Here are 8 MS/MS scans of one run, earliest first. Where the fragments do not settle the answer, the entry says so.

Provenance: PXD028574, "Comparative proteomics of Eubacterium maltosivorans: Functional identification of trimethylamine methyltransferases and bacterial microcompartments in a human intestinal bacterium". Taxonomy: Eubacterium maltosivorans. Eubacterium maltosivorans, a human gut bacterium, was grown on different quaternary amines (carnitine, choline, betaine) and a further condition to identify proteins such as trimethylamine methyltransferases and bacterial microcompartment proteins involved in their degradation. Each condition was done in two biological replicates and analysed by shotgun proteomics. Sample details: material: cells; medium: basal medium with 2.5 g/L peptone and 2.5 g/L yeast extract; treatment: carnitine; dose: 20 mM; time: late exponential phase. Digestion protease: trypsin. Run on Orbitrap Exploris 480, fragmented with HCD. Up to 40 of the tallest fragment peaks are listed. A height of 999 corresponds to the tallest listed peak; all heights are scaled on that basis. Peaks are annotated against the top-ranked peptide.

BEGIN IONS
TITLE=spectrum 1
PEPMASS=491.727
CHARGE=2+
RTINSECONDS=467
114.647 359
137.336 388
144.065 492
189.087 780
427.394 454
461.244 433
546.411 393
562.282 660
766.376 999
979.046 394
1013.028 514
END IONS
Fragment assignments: {"y4": 461.244, "y5": 562.282, "y7": 766.376, "a2": 189.087}
Leading candidate: DTGFTDQAK - good
Mods: none | Calculated monoisotopic mass: 981.4403 Da | Neutral mass: 981.439 Da

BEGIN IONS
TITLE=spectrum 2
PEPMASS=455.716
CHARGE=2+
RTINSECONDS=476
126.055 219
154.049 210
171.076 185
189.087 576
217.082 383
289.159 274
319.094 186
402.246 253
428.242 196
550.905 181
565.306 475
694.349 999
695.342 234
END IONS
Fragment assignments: {"y2": 289.159, "y3": 402.246, "y4": 565.306, "y5": 694.349, "b2": 217.082, "a2": 189.087}
Leading candidate: SEEYINR - firm
Mods: none | Calculated monoisotopic mass: 909.4192 Da | Neutral mass: 909.417 Da

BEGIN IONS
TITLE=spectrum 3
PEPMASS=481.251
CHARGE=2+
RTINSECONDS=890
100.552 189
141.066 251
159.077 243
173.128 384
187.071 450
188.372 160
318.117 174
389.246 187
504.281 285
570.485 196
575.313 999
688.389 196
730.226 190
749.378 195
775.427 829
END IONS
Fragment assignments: {"y3": 389.246, "y4": 504.281, "y5": 575.313, "y6": 688.389, "y7": 775.427, "b2": 187.071, "a2": 159.077}
Leading candidate: GESIADTIR - firm
Mods: none | Calculated monoisotopic mass: 960.4876 Da | Neutral mass: 960.487 Da

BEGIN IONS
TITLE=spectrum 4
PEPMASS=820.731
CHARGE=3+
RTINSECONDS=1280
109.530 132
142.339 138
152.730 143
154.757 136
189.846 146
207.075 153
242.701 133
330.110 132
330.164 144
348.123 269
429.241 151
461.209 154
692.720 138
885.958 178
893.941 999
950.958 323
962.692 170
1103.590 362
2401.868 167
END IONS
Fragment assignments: {"y10": 1103.590, "y17 2+": 893.941, "y18 2+": 950.958, "b3": 348.123, "b4": 461.209, "b3-H2O": 330.110, "internal SEL": 330.164}
Leading candidate: MSELVNPGTDNQAPGTYKEVGPR - tentative
Neutral mass: 2459.171 Da

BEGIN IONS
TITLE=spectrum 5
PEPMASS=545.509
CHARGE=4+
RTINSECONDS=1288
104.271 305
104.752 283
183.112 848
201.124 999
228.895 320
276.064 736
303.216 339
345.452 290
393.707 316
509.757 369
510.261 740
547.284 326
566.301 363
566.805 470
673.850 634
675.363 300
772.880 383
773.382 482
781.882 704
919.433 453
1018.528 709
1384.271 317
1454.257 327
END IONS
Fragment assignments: {"y2": 303.216, "y4": 547.284, "y7": 919.433, "y8": 1018.528, "y8 2+": 509.757, "y9 2+": 566.301, "y11 2+": 673.850, "y13 2+": 781.882, "y6-H2O 2+": 393.707, "y13-H2O 2+": 772.880, "y13-NH3 2+": 773.382, "a2": 201.124, "internal GCD": 276.064, "y9 2+ isotope": 566.805}
Leading candidate: EVGCDLSENTIVDEKDEKR - good
Mods: none | Calculated monoisotopic mass: 2178.0110 Da | Neutral mass: 2178.007 Da

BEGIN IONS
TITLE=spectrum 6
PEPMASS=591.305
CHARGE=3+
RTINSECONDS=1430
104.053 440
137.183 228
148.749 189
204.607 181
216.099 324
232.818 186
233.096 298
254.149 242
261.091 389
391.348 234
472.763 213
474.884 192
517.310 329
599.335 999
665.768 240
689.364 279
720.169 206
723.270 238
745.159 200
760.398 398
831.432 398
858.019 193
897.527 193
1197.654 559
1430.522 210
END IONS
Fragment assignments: {"y4": 517.310, "y6": 689.364, "y7": 760.398, "y8": 831.432, "y9 2+": 472.763, "y12": 1197.654, "y12 2+": 599.335, "b2": 261.091, "a2": 233.096, "internal TN": 216.099, "internal VPG": 254.149, "Imm-M": 104.053}
Leading candidate: METNVPGVLAAGDVRDK - good
Mods: none | Calculated monoisotopic mass: 1770.8934 Da | Neutral mass: 1770.893 Da

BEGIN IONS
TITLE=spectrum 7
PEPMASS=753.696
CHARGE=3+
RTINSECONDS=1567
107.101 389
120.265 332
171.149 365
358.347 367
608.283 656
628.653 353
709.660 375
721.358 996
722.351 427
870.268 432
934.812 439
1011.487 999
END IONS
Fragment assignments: {"y9": 1011.487, "b6": 608.283, "b7": 721.358}
Leading candidate: HNGEVAIAGDGQVTMGETTIMK - tentative
Neutral mass: 2258.066 Da

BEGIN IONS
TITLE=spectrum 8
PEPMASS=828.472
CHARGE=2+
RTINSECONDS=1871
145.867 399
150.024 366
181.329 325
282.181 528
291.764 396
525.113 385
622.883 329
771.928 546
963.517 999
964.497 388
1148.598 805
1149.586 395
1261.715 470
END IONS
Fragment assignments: {"y9": 963.517, "y11": 1148.598, "y15 2+": 771.928, "b3": 282.181}
Leading candidate: IPALLNAPAGYVTVEK - good
Mods: none | Calculated monoisotopic mass: 1654.9294 Da | Neutral mass: 1654.929 Da